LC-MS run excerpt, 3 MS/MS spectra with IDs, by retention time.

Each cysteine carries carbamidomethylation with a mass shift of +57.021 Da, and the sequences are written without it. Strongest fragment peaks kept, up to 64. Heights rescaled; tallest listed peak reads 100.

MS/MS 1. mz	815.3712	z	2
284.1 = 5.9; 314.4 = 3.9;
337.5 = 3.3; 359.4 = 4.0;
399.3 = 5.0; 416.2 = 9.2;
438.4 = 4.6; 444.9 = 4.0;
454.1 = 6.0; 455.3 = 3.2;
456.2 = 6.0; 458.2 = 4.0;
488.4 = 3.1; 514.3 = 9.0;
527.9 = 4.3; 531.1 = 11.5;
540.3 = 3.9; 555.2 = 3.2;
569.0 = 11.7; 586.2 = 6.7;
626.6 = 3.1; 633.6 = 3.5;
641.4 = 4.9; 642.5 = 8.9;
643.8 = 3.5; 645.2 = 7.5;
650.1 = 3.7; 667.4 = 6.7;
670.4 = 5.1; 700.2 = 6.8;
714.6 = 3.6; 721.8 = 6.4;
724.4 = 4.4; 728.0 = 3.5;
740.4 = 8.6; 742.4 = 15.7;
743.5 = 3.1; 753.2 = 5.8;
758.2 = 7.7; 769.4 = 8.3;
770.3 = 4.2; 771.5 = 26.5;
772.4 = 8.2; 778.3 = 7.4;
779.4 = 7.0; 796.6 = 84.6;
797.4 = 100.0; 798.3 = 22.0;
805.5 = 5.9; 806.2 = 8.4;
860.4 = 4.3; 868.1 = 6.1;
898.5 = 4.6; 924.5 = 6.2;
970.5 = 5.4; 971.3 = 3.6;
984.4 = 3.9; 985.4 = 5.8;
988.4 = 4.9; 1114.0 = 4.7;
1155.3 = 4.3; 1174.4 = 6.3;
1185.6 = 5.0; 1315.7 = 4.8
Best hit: VSEEAESQQWDTSK(+6.02)
Conf.: 90%
Ion assignments:
- y4, 456.2
- y5, 642.5
- y7, 898.5
- y8, 985.4
- y10, 1185.6
- b6, 645.2
- b8, 860.4
- b9, 988.4
- b10, 1174.4
- y6-NH3, 753.2
- b9-H2O, 970.5
- prec-H2O^2, 806.2

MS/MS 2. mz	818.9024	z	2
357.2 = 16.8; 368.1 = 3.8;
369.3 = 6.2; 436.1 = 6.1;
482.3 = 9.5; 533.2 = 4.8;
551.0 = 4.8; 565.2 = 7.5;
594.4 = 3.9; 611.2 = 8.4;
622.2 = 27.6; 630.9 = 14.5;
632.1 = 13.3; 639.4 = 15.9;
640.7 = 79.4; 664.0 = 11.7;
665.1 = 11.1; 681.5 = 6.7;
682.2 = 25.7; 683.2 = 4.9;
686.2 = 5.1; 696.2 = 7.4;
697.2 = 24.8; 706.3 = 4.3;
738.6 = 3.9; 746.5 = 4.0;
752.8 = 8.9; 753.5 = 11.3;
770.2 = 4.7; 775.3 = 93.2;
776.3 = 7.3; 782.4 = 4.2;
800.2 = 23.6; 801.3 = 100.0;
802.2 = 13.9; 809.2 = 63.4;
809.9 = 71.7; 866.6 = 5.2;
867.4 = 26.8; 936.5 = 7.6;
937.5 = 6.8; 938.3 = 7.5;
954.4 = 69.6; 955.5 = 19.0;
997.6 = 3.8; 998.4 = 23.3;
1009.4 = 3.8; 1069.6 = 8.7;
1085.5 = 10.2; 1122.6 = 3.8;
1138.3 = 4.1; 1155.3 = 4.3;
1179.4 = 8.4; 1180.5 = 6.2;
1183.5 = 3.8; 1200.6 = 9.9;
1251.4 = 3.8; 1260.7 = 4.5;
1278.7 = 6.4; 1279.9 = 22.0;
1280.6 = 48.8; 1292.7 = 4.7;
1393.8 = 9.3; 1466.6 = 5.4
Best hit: QDLPNAMNAAEITDK(+6.02)
Conf.: 99%
Ion assignments:
- y3, 369.3
- y4, 482.3
- y7, 753.5
- y8, 867.4
- y9, 998.4
- y10, 1069.6
- y11, 1183.5
- y12, 1280.6
- y12^2, 640.7
- y13, 1393.8
- y13^2, 697.2
- b3, 357.2
- b6, 639.4
- b9, 955.5
- y5-NH3, 594.4
- b4-H2O, 436.1
- b6-NH3, 622.2
- b9-NH3, 938.3
- b10-NH3, 1009.4
- b14-H2O, 1466.6
- y5 or a6, 611.2
- prec-H2O^2, 809.9

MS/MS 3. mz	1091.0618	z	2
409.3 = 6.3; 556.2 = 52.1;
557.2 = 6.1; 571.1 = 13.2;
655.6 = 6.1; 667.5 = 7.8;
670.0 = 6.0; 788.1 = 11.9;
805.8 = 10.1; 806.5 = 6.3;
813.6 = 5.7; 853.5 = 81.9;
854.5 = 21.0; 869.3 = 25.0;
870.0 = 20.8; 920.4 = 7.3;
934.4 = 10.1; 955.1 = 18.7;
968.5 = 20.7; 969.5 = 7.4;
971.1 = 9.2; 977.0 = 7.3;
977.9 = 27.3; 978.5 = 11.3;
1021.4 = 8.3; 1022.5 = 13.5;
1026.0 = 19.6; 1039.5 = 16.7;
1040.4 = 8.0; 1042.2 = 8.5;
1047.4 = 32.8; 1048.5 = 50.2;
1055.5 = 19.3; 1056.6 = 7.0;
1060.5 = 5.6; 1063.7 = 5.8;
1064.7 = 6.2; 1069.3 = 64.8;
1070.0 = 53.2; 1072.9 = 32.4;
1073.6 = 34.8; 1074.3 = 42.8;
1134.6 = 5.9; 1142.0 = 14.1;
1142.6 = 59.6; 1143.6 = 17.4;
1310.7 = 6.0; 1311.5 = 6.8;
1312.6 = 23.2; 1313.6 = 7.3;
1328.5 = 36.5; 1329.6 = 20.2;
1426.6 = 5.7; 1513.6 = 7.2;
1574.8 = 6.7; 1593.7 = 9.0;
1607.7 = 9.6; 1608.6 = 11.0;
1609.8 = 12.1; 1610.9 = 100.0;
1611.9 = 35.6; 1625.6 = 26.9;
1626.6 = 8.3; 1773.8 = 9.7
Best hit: LLSQEPSNGISSDPTVFLDR(+6.02)
Conf.: 99%
Ion assignments:
- y3, 409.3
- y4, 556.2
- y7, 853.5
- y8, 968.5
- y9, 1055.5
- y10, 1142.6
- y12, 1312.6
- y13, 1426.6
- y14, 1513.6
- y15, 1610.9
- y15^2, 805.8
- y17^2, 934.4
- y18^2, 977.9
- b5, 571.1
- b8, 869.3
- b10, 1039.5
- b13, 1328.5
- b16, 1625.6
- y15-NH3, 1593.7
- b10-H2O, 1021.4
- b10-NH3, 1022.5
- b13-H2O, 1310.7
- b13-NH3, 1311.5
- b16-H2O, 1607.7
- b16-NH3, 1608.6
- y4 isotope, 557.2
- y7 isotope, 854.5
- y8 isotope, 969.5
- b10 isotope, 1040.4
- y9 isotope, 1056.6
- y10 isotope, 1143.6
- y12 isotope, 1313.6
- b13 isotope, 1329.6
- b16-NH3 isotope, 1609.8
- y15 isotope, 1611.9
- b16 isotope, 1626.6

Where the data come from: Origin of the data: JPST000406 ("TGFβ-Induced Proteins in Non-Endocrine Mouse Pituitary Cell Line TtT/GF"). Source organism: Mus musculus. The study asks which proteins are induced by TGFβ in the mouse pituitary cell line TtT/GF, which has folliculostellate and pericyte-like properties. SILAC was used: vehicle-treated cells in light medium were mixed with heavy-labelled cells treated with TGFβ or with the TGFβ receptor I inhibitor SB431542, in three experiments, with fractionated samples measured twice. Conditions of this sample: strain: TtT/GF; material: cultured cells; silac mix: vehicle (light) and SB431542 TGFβ receptor I inhibitor (heavy); fraction: fraction 2. The protein sample was treated with trypsin for digestion. The data come from LTQ Orbitrap. MS2 resolution: low (0.5 m/z tolerance).